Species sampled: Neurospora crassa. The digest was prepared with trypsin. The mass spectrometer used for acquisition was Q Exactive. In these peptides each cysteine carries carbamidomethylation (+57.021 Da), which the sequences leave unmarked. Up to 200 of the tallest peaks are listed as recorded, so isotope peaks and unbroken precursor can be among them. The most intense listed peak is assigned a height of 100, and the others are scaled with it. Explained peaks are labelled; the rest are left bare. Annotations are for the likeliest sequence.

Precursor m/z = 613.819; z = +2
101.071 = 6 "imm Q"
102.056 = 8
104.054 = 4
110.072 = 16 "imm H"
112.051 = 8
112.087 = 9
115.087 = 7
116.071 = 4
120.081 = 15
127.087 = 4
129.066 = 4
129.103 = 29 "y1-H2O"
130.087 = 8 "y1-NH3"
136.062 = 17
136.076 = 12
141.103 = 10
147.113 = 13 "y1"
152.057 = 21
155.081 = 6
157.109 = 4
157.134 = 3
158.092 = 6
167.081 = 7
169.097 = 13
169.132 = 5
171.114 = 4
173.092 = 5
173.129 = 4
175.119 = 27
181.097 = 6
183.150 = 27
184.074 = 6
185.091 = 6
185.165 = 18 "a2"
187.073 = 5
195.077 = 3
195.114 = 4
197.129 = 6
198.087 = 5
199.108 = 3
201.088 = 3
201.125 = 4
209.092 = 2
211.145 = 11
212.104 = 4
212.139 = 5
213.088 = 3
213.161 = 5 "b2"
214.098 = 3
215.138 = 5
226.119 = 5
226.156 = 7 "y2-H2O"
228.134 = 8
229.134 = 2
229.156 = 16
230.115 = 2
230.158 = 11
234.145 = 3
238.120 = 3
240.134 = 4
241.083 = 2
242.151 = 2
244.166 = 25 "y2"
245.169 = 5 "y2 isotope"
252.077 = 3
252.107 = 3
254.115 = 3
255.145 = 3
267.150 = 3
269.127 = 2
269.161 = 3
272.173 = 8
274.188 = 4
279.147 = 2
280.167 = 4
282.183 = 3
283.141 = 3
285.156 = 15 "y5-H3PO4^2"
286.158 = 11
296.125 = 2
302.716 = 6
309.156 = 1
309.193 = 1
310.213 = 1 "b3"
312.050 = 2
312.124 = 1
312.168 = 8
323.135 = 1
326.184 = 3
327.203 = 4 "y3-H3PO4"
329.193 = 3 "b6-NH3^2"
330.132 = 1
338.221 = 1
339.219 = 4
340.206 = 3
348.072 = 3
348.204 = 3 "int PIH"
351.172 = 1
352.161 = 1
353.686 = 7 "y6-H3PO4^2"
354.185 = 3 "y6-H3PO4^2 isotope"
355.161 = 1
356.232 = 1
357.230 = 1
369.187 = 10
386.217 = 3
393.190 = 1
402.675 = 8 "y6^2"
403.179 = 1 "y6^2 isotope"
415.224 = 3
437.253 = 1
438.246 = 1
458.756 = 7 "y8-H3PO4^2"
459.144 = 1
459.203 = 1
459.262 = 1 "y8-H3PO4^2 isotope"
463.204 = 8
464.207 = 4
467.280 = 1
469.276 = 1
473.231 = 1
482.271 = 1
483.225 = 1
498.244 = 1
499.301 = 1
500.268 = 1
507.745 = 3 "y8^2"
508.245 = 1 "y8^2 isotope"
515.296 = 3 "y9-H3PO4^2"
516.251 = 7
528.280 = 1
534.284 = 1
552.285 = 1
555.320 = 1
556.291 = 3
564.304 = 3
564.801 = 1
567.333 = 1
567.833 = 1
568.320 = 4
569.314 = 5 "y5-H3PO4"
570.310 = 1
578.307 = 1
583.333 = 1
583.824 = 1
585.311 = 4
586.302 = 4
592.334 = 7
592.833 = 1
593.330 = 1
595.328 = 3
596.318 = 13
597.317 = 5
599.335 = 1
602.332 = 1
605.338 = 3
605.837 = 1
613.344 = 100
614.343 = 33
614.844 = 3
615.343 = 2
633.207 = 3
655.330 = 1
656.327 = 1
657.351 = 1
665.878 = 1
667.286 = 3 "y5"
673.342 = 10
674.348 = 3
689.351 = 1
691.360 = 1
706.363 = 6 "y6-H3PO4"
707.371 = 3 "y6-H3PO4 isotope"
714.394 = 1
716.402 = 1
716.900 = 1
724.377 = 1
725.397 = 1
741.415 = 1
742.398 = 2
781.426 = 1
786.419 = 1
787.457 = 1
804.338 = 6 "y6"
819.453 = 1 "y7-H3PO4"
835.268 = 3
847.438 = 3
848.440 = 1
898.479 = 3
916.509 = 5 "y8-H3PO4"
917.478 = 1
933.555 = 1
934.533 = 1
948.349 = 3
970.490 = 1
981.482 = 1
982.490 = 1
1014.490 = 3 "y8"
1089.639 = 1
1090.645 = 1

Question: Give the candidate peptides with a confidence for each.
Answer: VLPIHNQT[Phospho]PK (99%)

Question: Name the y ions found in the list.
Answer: y1, y2, y5, y6 and y8.

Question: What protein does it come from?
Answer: PHD finger domain-containing protein (NCU00045, Q7RWS7), residues 259 to 268.